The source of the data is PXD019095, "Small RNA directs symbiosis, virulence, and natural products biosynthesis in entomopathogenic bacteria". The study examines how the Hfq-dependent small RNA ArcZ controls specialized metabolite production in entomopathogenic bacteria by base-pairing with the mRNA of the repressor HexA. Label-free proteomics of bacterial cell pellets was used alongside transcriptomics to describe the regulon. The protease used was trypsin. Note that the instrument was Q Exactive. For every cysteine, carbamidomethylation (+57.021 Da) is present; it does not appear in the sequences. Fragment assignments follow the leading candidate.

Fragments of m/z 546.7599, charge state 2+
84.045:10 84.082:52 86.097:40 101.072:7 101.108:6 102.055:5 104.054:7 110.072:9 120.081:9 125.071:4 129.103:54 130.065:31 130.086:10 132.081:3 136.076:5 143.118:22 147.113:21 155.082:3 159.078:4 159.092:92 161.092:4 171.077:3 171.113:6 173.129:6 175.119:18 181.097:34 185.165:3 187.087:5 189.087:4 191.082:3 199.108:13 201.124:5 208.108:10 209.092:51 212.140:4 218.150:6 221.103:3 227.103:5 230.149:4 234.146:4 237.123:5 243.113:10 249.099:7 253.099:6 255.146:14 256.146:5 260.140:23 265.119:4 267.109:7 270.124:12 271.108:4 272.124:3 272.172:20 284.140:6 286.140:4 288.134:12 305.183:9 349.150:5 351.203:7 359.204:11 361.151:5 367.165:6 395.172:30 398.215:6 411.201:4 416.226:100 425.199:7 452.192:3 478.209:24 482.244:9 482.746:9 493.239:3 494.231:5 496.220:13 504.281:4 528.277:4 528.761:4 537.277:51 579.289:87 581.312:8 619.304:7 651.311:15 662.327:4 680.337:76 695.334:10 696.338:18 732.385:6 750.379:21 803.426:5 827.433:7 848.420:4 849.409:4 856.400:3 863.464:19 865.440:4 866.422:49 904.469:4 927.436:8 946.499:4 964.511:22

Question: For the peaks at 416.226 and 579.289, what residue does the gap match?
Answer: The spacing comes out at 163.063. That corresponds to tyrosine (Y), residue mass 163.063.

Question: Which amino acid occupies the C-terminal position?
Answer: That is arginine (R).

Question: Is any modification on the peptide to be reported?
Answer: No, there is none to report.

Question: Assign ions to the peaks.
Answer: 175.119 [y1 +R], 272.172 [y2 +P], 359.204 [y3 +S], 416.226 [y4 +G], 579.289 [y5 +Y], 680.337 [y6 +T], 866.422 [y7 +W], 227.103 [b2 +EP], 255.146 [y2-NH3], 398.215 [y4-H2O], 662.327 [y6-H2O], 425.199 [y7-NH3++], 209.092 [b2-H2O], 395.172 [b3-H2O], 496.220 [b4-H2O], 102.055 [a1], 199.108 [a2], 237.123 [TY-CO internal], 256.146 [PW-CO internal], 260.140 [WT-CO internal], 265.119 [TY internal], 270.124 [WT-H2O internal], 284.140 [PW internal], 288.134 [WT internal], 84.045 [Imm-E-H2O], 136.076 [Imm-Y], 159.092 [Imm-W]

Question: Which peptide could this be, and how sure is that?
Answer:
- EPWTYGSPR - 99%
Probably mixed in: TSTALDSLER/2 at m/z 546.78, with 189.087 [b2], 504.281 [y4], 619.304 [y5], 732.385 [y6], 803.426 [y7], 904.469 [y8]